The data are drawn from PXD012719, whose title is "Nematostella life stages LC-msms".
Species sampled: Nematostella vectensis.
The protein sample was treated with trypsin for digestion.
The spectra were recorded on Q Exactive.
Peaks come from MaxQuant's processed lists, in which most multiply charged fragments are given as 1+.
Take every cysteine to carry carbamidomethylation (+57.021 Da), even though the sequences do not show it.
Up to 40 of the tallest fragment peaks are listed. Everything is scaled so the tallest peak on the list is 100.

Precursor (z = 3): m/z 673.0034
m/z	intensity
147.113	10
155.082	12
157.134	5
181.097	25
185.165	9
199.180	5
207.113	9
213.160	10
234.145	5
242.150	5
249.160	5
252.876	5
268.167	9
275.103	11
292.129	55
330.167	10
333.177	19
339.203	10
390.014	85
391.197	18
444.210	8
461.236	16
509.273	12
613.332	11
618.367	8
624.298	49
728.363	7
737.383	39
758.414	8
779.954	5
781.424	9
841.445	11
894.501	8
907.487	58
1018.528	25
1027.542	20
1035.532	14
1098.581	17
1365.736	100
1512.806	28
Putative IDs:
#1 GTMSYSELLQGLLYQGEK 90%
PTMs: none | Chemical formula: C89H141N21O30S | Monoisotopic mass: 2015.9874 Da | Backbone bonds with an ion: 6 of 17 | Species: Nematostella vectensis | Precursor neutral mass: 2015.988 Da | Order taken from the database: G1-Q10, G11-L12, G16-E17
Marked peaks: 907.487 = y8 | 624.298 = y5 | 737.383 = y6 | 1018.528 = y9-NH3 | 333.177 = y3 | 461.236 = y4 | 509.273 = y9-H2O++ | 147.113 = y1 | 330.167 = internal SEL | 444.210 = y4-NH3